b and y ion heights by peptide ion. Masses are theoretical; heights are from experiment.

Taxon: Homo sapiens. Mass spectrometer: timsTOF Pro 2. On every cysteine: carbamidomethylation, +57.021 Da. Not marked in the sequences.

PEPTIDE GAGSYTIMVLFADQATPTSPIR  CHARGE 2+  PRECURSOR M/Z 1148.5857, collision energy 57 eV
650.31 ... 76 (b7); 670.39 ... 42 (y6); 771.44 ... 76 (y7); 781.35 ... 46 (b8); 842.47 ... 65 (y8);
880.42 ... 100 (b9); 970.53 ... 54 (y9); 993.51 ... 7 (b10); 1085.56 ... 39 (y10); 1140.58 ... 38 (b11);
1156.60 ... 79 (y11); 1303.66 ... 78 (y12); 1416.75 ... 83 (y13); 1515.82 ... 38 (y14); 1525.74 ... 26 (b15);
1646.86 ... 15 (y15)

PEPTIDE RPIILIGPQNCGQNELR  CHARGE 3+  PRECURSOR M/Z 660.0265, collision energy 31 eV
330.18 ... 61 (y5(2+)); 367.25 ... 92 (b3); 382.26 ... 58 (b7(2+)); 417.25 ... 50 (y3); 438.70 ... 100 (y7(2+));
480.33 ... 80 (b4); 495.72 ... 46 (y8(2+)); 531.29 ... 48 (y4); 551.84 ... 93 (b10(2+)); 593.41 ... 98 (b5);
608.28 ... 69 (y10(2+)); 631.86 ... 58 (b11(2+)); 636.79 ... 59 (y11(2+)); 659.35 ... 39 (y5); 706.50 ... 77 (b6);
716.37 ... 94 (y6); 763.52 ... 66 (b7); 876.40 ... 47 (y7); 988.63 ... 51 (b9); 990.44 ... 55 (y8);
1102.67 ... 33 (b10); 1118.50 ... 30 (y9); 1215.55 ... 21 (y10); 1262.70 ... 39 (b11); 1272.57 ... 42 (y11);
1385.66 ... 24 (y12)

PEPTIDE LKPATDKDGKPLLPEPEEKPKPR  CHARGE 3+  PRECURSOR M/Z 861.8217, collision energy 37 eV
490.78 ... 86 (y8(2+)); 689.41 ... 5 (b13(2+)); 802.46 ... 53 (b15(2+)); 869.47 ... 30 (b8); 980.55 ... 5 (y8);
1054.59 ... 36 (b10); 1109.59 ... 26 (y9); 1171.64 ... 100 (y21(2+)); 1206.65 ... 26 (y10); 1377.81 ... 63 (b13)

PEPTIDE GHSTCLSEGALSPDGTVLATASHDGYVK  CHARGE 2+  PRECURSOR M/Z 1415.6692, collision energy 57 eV
282.12 ... 92 (b3); 581.29 ... 100 (y5); 656.28 ... 78 (b6); 805.38 ... 19 (y7); 977.47 ... 32 (y9);
1048.51 ... 50 (y10); 1113.50 ... 45 (b11); 1200.53 ... 51 (b12); 1412.61 ... 78 (b14); 1418.73 ... 24 (y14)

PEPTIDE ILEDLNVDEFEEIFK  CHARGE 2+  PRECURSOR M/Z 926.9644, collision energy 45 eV
294.18 ... 34 (y2); 471.24 ... 71 (b4); 536.31 ... 93 (y4); 584.33 ... 55 (b5); 797.44 ... 57 (b7);
812.42 ... 68 (y6); 912.47 ... 41 (b8); 1056.49 ... 76 (y8); 1155.56 ... 100 (y9); 1269.60 ... 51 (y10);
1382.68 ... 34 (y11); 1626.75 ... 61 (y13)

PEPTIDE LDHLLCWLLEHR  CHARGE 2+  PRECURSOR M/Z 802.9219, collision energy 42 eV
312.18 ... 42 (y2); 366.18 ... 100 (b3); 479.26 ... 44 (b4); 554.30 ... 93 (y4); 592.35 ... 34 (b5);
667.39 ... 47 (y5); 752.38 ... 67 (b6); 853.47 ... 38 (y6); 938.46 ... 34 (b7); 1013.50 ... 39 (y7);
1051.54 ... 32 (b8); 1126.58 ... 68 (y8); 1239.67 ... 24 (y9)

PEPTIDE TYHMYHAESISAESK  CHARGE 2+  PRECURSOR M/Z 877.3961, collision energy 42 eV
402.18 ... 89 (b3); 521.26 ... 100 (y5); 850.42 ... 90 (y8); 904.38 ... 79 (b7); 1058.51 ... 70 (y10)

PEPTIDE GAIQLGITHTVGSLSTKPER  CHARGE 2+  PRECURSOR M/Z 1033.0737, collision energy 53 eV
401.21 ... 93 (y3); 540.31 ... 55 (b6); 653.40 ... 100 (b7); 717.39 ... 61 (y6); 754.45 ... 69 (b8);
830.47 ... 77 (y7); 891.50 ... 57 (b9); 974.53 ... 75 (y9); 992.55 ... 73 (b10); 1073.59 ... 56 (y10);
1091.62 ... 87 (b11); 1174.64 ... 78 (y11); 1311.70 ... 25 (y12); 1412.75 ... 52 (y13)

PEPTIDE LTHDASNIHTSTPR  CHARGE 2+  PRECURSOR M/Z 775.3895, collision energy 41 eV
460.25 ... 41 (y4); 467.22 ... 100 (b4); 561.30 ... 45 (y5); 625.29 ... 9 (b6); 698.36 ... 49 (y6);
1083.55 ... 45 (y10); 1177.56 ... 28 (b11); 1335.64 ... 23 (y12)

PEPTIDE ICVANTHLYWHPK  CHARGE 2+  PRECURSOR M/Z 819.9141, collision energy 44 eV
244.17 ... 44 (y2); 274.12 ... 42 (b2); 373.19 ... 100 (b3); 381.22 ... 68 (y3); 558.27 ... 28 (b5);
567.30 ... 64 (y4); 659.32 ... 60 (b6); 730.37 ... 51 (y5); 796.38 ... 57 (b7); 843.45 ... 84 (y6);
909.46 ... 85 (b8); 1072.52 ... 32 (b9); 1081.56 ... 68 (y8); 1195.60 ... 21 (y9); 1258.60 ... 12 (b10);
1266.64 ... 63 (y10); 1365.71 ... 96 (y11); 1395.66 ... 38 (b11)

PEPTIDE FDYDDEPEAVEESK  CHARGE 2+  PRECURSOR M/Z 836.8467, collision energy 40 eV
263.10 ... 30 (b2); 363.19 ... 14 (y3); 426.17 ... 10 (b3); 492.23 ... 40 (y4); 541.19 ... 29 (b4);
591.30 ... 21 (y5); 656.22 ... 14 (b5); 662.34 ... 53 (y6); 785.26 ... 29 (b6); 791.38 ... 18 (y7);
888.43 ... 100 (y8); 1011.36 ... 16 (b8); 1017.47 ... 26 (y9); 1132.50 ... 22 (y10); 1181.46 ... 15 (b10);
1247.53 ... 13 (y11); 1410.59 ... 18 (y12)

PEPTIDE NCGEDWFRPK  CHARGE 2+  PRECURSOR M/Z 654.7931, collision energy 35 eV
400.27 ... 45 (y3); 547.34 ... 90 (y4); 576.17 ... 51 (b5); 733.41 ... 37 (y5); 977.48 ... 48 (y7);
1034.51 ... 100 (y8); 1065.42 ... 35 (b8)

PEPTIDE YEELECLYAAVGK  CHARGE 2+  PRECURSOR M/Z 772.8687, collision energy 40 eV
293.11 ... 31 (b2); 303.20 ... 52 (y3); 374.24 ... 31 (y4); 422.16 ... 51 (b3); 445.28 ... 100 (y5);
608.34 ... 11 (y6); 881.45 ... 58 (y8); 937.40 ... 53 (b7); 1010.50 ... 32 (y9); 1123.58 ... 43 (y10);
1252.62 ... 35 (y11)